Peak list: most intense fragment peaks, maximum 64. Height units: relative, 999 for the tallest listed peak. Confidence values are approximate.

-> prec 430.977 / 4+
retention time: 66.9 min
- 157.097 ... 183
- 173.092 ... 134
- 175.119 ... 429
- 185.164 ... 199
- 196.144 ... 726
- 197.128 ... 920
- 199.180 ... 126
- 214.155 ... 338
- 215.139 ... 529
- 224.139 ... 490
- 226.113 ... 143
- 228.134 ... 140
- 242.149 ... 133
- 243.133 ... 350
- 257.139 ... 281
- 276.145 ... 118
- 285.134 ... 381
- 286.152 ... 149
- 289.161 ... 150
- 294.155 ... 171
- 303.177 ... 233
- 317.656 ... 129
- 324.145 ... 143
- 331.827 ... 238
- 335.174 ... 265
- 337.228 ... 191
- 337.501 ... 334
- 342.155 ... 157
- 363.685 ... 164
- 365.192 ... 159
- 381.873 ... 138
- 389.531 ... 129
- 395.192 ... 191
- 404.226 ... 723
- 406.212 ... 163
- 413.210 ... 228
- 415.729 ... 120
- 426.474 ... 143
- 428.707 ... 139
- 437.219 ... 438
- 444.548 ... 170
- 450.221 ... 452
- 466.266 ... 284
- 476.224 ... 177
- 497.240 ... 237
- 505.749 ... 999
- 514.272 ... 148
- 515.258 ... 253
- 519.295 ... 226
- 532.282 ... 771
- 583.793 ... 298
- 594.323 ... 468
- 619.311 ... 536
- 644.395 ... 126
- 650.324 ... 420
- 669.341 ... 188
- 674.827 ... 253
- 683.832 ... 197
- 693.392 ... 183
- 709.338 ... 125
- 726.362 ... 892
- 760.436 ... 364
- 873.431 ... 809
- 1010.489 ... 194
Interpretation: QLLEAGVHFGHQTQR (99%)
Molecular formula: C75H117N25O22
Matched intensity: 71%
Protein match: Small ribosomal subunit protein uS2 (rpsB, Q5LRZ4)
Stretches of unproven order: Q1-L2, G6-V7
Peak assignments:
- 157.097 ... 183 <internal GV>
- 173.092 ... 134 <?>
- 175.119 ... 429 <y1>
- 185.164 ... 199 <?>
- 196.144 ... 726 <?>
- 197.128 ... 920 <?>
- 199.180 ... 126 <?>
- 214.155 ... 338 <a2>
- 215.139 ... 529 <internal LE-CO>
- 224.139 ... 490 <b2-H2O>
- 226.113 ... 143 <?>
- 228.134 ... 140 <internal AGV>
- 242.149 ... 133 <b2>
- 243.133 ... 350 <internal LE>
- 257.139 ... 281 <internal HF-CO>
- 276.145 ... 118 <?>
- 285.134 ... 381 <internal HF>
- 286.152 ... 149 <y2-NH3>
- 289.161 ... 150 <?>
- 294.155 ... 171 <internal GVH>
- 303.177 ... 233 <y2>
- 317.656 ... 129 <?>
- 324.145 ... 143 <?>
- 331.827 ... 238 <?>
- 335.174 ... 265 <y5++>
- 337.228 ... 191 <?>
- 337.501 ... 334 <y8+++>
- 342.155 ... 157 <internal HFG>
- 363.685 ... 164 <y6++>
- 365.192 ... 159 <internal AGVH>
- 381.873 ... 138 <?>
- 389.531 ... 129 <y10+++>
- 395.192 ... 191 <?>
- 404.226 ... 723 <y3>
- 406.212 ... 163 <?>
- 413.210 ... 228 <y11+++>
- 415.729 ... 120 <b8-H2O++>
- 426.474 ... 143 <precursor-H2O++++>
- 428.707 ... 139 <y7-NH3++>
- 437.219 ... 438 <y7++>
- 444.548 ... 170 <?>
- 450.221 ... 452 <?>
- 466.266 ... 284 <b4-H2O>
- 476.224 ... 177 <?>
- 497.240 ... 237 <y8-NH3++>
- 505.749 ... 999 <y8++>
- 514.272 ... 148 <y4-H2O>
- 515.258 ... 253 <y4-NH3>
- 519.295 ... 226 <?>
- 532.282 ... 771 <y4>
- 583.793 ... 298 <y10++>
- 594.323 ... 468 <b6-H2O>
- 619.311 ... 536 <y11++>
- 644.395 ... 126 <?>
- 650.324 ... 420 <?>
- 669.341 ... 188 <y5>
- 674.827 ... 253 <y12-H2O++>
- 683.832 ... 197 <y12++>
- 693.392 ... 183 <b7-H2O>
- 709.338 ... 125 <y6-NH3>
- 726.362 ... 892 <y6>
- 760.436 ... 364 <?>
- 873.431 ... 809 <y7>
- 1010.489 ... 194 <y8>

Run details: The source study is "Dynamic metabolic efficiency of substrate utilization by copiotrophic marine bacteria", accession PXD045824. The study covers Alteromonas macleodii and Ruegeria pomeroyi DSS-3. Proteins were digested with trypsin. Spectrometer: Orbitrap Fusion.